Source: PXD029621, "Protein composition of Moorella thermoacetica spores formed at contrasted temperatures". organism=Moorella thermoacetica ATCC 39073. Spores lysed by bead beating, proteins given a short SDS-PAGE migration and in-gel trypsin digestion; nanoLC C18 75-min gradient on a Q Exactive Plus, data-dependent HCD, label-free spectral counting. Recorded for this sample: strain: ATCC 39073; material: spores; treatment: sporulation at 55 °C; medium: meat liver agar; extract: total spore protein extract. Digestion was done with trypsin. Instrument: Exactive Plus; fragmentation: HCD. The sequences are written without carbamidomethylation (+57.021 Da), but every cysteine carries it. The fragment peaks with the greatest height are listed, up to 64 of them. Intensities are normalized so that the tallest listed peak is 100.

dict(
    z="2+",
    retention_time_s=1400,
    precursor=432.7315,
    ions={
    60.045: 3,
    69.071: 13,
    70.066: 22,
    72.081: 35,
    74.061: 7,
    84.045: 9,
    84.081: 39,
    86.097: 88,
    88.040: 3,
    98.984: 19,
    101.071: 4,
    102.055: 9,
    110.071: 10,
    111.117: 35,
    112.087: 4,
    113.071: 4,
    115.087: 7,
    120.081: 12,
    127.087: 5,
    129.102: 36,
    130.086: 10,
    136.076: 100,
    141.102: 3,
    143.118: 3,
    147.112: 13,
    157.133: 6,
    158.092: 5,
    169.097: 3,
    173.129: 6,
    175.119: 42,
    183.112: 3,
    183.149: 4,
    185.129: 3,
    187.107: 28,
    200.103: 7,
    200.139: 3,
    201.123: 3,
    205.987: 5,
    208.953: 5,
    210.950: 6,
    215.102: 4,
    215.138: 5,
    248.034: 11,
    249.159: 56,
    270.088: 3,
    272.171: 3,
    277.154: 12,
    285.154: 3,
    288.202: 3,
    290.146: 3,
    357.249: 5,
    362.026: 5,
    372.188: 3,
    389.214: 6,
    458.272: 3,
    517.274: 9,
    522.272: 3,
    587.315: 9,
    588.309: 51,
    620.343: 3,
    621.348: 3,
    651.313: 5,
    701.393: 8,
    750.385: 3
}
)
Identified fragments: 175.119 [y1 +R], 290.146 [y2 +D], 389.214 [y3 +V], 517.274 [y4 +Q], 588.309 [y5 +A], 701.393 [y6 +L], 277.154 [b2 +YL], 158.092 [y1-NH3], 372.188 [y3-NH3], 249.159 [a2], 157.133 [LA-CO internal], 185.129 [LA internal], 187.107 [VD-CO internal], 200.103 [AQ internal], 215.102 [VD internal], 72.081 [V immonium], 84.045 [Q-NH3 immonium], 86.097 [L/I immonium], 88.040 [D immonium], 101.071 [Q immonium], 112.087 [R-NH3 immonium], 136.076 [Y immonium]
Candidate peptides: {"YLAQVDR": 0.99}
Error: -1.9 ppm | Neutral mass: 863.448 Da